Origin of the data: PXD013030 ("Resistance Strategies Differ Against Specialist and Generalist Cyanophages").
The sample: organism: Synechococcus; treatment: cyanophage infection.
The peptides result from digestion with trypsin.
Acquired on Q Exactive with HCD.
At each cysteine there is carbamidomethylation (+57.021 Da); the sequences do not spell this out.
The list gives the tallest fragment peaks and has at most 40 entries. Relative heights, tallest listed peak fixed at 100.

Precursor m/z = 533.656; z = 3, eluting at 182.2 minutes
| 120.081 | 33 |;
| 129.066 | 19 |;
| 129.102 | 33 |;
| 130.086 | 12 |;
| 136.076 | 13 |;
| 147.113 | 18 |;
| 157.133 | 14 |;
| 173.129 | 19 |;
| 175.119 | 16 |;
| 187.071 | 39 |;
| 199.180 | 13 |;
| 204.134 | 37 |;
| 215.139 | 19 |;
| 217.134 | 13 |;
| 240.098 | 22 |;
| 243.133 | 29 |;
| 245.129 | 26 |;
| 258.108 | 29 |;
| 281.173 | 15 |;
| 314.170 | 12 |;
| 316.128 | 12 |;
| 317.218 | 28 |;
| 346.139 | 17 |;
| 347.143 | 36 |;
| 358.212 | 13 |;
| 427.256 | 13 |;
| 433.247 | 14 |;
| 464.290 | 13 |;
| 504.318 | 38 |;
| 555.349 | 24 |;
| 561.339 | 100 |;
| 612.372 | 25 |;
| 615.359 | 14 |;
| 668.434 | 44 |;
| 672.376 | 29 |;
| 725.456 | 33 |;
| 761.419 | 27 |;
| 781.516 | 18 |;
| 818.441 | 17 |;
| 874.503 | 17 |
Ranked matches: unknown
Observed mass: 1597.946 Da